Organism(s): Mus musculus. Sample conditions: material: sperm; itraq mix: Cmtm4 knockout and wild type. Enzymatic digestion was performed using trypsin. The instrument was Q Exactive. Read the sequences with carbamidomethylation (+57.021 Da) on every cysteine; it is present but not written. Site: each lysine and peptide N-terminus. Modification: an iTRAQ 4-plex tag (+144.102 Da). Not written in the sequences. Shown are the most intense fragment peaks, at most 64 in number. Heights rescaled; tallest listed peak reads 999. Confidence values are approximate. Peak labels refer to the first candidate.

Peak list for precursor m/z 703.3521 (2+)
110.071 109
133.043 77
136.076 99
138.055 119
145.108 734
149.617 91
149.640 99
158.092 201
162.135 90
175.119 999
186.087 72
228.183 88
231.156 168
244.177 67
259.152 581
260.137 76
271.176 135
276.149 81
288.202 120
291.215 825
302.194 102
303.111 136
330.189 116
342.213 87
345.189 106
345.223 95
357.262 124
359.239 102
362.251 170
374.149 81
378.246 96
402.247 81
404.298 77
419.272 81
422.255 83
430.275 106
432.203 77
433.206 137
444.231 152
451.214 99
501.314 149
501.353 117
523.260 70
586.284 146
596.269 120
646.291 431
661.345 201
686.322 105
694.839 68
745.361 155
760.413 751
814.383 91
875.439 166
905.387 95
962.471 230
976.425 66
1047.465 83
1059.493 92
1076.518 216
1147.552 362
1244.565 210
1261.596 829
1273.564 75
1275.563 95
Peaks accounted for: y1 +R at 175.119, y2 +L at 288.202, y3 +A at 359.239, y4 +A at 430.275, y5 +A at 501.314, y6 +C at 661.345, y7 +V at 760.413, y8 +D at 875.439, y9 +S at 962.471, y10 +N at 1076.518, y11 +A at 1147.552, b1 +N at 259.152, b2 +A at 330.189, b3 +N at 444.231, b5 +SD at 646.291, b6 +V at 745.361, b7 +C at 905.387, b8 +A at 976.425, b9 +A at 1047.465, y1-NH3 at 158.092, y2-NH3 at 271.176, y3-NH3 at 342.213, y10-NH3 at 1059.493, a1 at 231.156, a2 at 302.194, prec-NH3++ at 694.839, AN internal at 186.087, CAA internal at 303.111, CAAA internal at 374.149, imm(C(cam)) at 133.043, cleaved tag at 145.108
Candidate: NANSDVCAAALR
Probability: 99%
Other possibilities: -
Chemical formula: C53[13C]3H96N19[15N]O20S | Precursor mass error: -0.4 ppm | Protein's organism: Mus musculus | Order not shown by the fragments: none